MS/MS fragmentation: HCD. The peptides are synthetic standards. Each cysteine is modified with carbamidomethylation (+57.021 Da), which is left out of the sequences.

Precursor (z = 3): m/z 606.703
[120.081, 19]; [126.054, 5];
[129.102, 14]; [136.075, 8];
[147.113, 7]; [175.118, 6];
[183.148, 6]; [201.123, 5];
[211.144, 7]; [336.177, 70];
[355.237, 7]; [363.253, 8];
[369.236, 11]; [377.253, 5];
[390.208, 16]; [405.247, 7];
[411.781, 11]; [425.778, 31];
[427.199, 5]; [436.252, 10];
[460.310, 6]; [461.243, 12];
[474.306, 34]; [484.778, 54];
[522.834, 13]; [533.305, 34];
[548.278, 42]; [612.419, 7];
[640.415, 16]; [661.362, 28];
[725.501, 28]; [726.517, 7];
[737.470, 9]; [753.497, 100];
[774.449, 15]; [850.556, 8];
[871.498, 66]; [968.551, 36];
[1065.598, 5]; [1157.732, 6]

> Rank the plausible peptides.
GLLRSLLPPPLLSAGASR
Confidence: 0.99

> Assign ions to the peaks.
753.50 b7 | 871.50 y9 | 484.78 y10^2 | 548.28 y6 | 968.55 y10 | 474.31 b9^2 | 533.31 y11^2 | 425.78 b8^2 | 725.50 a7 | 661.36 y7 | 640.42 b6 | 390.21 y4 | 774.45 y8 | 522.83 b10^2 | 461.24 y5 | 436.25 y9^2 | 850.56 b8 | 211.14 int LP | 612.42 a6 | 405.25 int LPPP | 183.15 int LP-28 | 1157.73 b11 | 175.12 y1 | 377.25 b7^2 | 201.12 int SL | 1065.60 y11

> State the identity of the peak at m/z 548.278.
For m/z 548.278, the assignment is y6: the last 6 residues (SAGASR), charge 1+.

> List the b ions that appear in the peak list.
b6, b7, b8, b9, b10 and b11.

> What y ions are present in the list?
y1, y4, y5, y6, y7, y8, y9, y10 and y11.

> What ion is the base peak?
It is b7 at m/z 753.497: the first 7 residues (GLLRSLL), charge 1+.